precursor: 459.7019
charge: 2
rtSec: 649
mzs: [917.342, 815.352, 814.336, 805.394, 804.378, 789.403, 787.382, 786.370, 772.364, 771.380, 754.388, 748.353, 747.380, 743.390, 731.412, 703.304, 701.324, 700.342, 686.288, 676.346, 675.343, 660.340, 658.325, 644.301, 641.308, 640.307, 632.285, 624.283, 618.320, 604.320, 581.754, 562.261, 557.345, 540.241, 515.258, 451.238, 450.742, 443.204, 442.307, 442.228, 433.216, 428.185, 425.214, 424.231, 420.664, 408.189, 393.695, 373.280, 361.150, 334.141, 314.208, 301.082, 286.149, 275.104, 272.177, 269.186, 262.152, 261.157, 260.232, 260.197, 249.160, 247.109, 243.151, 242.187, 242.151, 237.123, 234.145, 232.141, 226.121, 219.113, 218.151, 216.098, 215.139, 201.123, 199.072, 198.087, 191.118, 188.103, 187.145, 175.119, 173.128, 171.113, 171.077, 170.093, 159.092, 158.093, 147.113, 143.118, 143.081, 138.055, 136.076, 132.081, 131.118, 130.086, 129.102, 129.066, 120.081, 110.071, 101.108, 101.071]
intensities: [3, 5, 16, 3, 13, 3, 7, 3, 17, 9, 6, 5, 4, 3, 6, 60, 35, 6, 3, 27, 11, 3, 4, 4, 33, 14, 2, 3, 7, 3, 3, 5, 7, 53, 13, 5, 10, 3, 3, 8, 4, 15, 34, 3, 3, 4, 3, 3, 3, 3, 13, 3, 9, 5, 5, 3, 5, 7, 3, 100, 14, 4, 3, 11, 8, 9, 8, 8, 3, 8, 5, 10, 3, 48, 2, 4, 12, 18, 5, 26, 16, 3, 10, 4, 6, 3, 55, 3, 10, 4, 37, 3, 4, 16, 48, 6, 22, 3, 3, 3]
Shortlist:
1. NTYDYSR: almost certain
Mods: none
Theoretical neutral mass: 917.3879 Da
Explained intensity: 23%
Bond coverage: 5 of 6
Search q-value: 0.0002
Interpreted peaks: 136.076 -> imm Y; 158.093 -> y1-NH3; 175.119 -> y1; 188.103 -> a2; 198.087 -> b2-H2O; 199.072 -> b2-NH3; 216.098 -> b2; 262.152 -> y2; 361.150 -> b3-H2O; 408.189 -> y3-NH3; 425.214 -> y3; 540.241 -> y4; 703.304 -> y5

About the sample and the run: The study's record names Cellulophaga lytica and Pseudosulfitobacter pseudonitzschiae. Recorded for this sample: material: cells from agar colonies; medium: RMAR agar (1.2% agar). The proteins were cleaved with trypsin. Mass spectrometer: Orbitrap Exploris 480. Fragmentation method: HCD.